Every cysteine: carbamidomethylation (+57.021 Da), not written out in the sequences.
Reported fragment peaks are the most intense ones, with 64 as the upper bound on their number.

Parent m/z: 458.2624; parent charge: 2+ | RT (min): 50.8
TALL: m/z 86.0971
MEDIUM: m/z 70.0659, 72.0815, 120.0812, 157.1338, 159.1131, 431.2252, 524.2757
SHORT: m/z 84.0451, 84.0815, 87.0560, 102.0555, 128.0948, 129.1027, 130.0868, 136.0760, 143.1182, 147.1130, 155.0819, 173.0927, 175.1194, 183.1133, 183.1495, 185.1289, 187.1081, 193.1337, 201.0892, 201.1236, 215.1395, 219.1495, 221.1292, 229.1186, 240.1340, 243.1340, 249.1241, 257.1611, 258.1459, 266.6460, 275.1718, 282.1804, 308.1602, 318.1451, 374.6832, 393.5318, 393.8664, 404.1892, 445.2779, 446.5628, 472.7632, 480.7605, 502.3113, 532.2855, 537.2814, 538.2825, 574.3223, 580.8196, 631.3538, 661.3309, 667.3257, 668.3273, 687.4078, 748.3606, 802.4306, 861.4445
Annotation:
147.1130  y1 +K
275.1718  y2 +Q
445.2779  y4 +GI
574.3223  y5 +E
687.4078  y6 +L
802.4306  y7 +D
229.1186  b2 +LD
129.1027  y1-18
130.0868  y1-17
257.1611  y2-18
258.1459  y2-17
201.1236  a2
84.0451  immonium E-18
84.0815  immonium K-17
86.0971  immonium L/I
102.0555  immonium E
Ranked matches:
1. LDLEGIQK [99%]
PTMs: none
Formula: C40H70N10O14
Calculated monoisotopic mass: 914.5073 Da
Mass error: +3.2 ppm
Protein's organism: Segatella baroniae
Order not shown by the fragments: G5-I6
Another precursor seems to contribute: NPLSVLSEKNDR [z=3] - y1 175.1194, y3 404.1892, y4 532.2855, y5 661.3309, y6 748.3606, y7 861.4445

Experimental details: The sample comes from Segatella baroniae B14. Enzyme: trypsin. Peptides were fragmented with HCD and the spectra were recorded on Q Exactive HF.